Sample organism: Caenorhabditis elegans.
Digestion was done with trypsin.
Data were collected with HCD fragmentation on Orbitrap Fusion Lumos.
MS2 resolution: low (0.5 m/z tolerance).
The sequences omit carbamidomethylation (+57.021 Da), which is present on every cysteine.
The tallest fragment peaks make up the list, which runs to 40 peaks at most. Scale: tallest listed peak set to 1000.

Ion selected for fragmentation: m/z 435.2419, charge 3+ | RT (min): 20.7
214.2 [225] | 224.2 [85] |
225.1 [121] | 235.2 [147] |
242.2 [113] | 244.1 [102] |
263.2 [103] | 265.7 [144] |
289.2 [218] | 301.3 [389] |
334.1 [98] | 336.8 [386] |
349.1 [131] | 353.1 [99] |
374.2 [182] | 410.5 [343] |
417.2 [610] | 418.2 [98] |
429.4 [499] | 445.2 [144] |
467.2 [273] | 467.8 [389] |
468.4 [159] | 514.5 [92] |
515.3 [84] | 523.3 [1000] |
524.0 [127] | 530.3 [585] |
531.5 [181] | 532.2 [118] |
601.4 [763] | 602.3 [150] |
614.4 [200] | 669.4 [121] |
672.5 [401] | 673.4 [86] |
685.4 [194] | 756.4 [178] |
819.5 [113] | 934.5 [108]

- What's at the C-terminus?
  Arginine, symbol R.

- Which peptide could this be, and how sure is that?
  QLQDFAALKNR
Probability correct: 0.99
Close rivals: none found

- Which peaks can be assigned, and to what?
  a2 214.2, b2-NH3 or y6+++ 225.1, b2 242.2, y4++ 265.7, y2 289.2, y5++ 301.3, y6++ 336.8, b3-NH3 353.1, y7++ 410.5, y3 417.2, y3 M+1 418.2, parent-H2O+++ 429.4, y8++ 467.8, y4 530.3, y4 M+1 531.5, y9++ 532.2, y5 601.4, y5 M+1 602.3, y6 672.5, y6 M+1 673.4, b6-H2O 685.4, b7-H2O 756.4, y7 819.5, y8 934.5

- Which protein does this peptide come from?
  Myosin-3 (myo-3, P12844), residues 1282 to 1292.

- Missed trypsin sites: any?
  Yes, 1; the enzyme did not cut after K9.

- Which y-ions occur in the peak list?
  y2, y3, y4, y5, y6, y7, y8 and y9.